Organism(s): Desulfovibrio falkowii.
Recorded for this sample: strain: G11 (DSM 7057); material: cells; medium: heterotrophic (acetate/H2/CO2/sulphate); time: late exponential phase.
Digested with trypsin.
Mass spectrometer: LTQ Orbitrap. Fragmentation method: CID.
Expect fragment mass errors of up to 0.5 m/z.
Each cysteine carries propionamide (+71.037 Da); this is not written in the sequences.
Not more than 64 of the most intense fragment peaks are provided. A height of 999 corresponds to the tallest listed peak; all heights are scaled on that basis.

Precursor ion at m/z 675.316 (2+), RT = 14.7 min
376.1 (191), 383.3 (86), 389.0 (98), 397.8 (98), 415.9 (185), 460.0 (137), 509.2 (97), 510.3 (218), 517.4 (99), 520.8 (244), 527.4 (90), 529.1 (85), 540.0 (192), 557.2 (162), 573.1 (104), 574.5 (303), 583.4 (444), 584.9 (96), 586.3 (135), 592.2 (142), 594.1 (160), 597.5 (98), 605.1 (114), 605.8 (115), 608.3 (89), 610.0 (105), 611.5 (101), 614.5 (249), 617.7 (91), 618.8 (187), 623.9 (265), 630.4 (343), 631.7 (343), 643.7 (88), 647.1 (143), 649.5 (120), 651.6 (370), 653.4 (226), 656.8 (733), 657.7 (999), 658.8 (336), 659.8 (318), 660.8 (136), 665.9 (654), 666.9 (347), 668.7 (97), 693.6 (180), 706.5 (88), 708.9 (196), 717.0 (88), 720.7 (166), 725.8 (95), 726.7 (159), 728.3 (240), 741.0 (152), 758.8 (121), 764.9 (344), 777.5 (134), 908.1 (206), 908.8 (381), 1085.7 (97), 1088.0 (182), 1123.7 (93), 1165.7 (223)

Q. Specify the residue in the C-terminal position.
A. Arginine, R.

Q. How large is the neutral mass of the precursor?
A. First m/z − 1.00728, then × 2: 1348.617 Da.

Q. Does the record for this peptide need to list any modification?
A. Negative.

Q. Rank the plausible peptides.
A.
  LAQEMDANTNSR (confidence 90%)

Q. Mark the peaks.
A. 376.1 y3; 777.5 y7; 908.8 y8; 1165.7 y10; 583.4 y10++; 618.8 y11++; 665.9 prec-H2O++